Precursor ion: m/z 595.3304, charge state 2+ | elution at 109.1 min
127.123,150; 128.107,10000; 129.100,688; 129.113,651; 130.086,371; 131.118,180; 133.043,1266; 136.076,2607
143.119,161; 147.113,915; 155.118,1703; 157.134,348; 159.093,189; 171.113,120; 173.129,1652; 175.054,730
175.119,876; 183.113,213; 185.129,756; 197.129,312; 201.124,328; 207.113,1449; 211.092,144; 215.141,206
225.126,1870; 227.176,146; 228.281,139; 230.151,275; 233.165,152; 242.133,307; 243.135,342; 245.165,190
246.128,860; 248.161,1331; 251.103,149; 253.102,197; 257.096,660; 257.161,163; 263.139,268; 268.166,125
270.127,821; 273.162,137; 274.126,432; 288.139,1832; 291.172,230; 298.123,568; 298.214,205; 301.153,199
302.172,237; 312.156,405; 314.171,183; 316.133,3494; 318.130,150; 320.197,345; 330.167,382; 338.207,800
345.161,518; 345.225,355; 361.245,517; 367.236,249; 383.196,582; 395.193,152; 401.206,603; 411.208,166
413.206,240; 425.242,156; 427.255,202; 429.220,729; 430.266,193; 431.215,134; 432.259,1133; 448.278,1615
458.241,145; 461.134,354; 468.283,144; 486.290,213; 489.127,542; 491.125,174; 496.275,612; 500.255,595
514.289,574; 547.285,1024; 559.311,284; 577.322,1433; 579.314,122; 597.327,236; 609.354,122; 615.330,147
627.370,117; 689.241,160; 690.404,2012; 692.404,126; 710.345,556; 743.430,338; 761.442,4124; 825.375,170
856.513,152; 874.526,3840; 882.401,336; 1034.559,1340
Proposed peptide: [Acetyl]-LC[Carbamidomethyl]LAIESLTK 0.80
Neutral mass: 1188.646 Da
Fragment annotation: 128.107 = a(1); 761.442 = y(7); 874.526 = y(8); 316.133 = b(2); 690.404 = y(6); 225.126 = int. IE-18; 288.139 = a(2); 173.129 = int. SL-28; 448.278 = y(4); 577.322 = y(5); 1034.559 = y(9); 248.161 = y(2); 133.043 = C(cam) immonium; 147.113 = y(1); 185.129 = int. LA; 429.220 = b(3); 401.206 = int. AIES; 500.255 = b(4); 298.123 = b(2)-18; 345.161 = int. C[Carbamidomethyl]LA; 361.245 = y(3); 312.156 = int. IES-18; 330.167 = int. IES; 130.086 = y(1)-17; 157.134 = int. LA-28; 243.135 = int. IE; 743.430 = y(7)-18; 201.124 = int. SL; 197.129 = int. LT-18; 559.311 = y(5)-18; 230.151 = y(2)-18; 302.172 = int. SLT; 183.113 = int. SL-18; 215.141 = int. LT; 298.214 = int. LAI; 427.255 = int. LAIE; 430.266 = y(4)-18; 314.171 = int. AIE; 411.208 = b(3)-18; 856.513 = y(8)-18; 458.241 = int. C[Carbamidomethyl]LAI; 431.215 = int. ESLT

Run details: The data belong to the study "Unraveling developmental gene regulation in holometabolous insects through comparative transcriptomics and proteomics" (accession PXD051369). Sample: Bombyx mori. Experimental condition: material: whole animal; time: pupa, day 3 post-pupation; stage: pupa. Protease for the digest: trypsin. The fragmentation method was HCD, and the measurements were made on Orbitrap Exploris 480.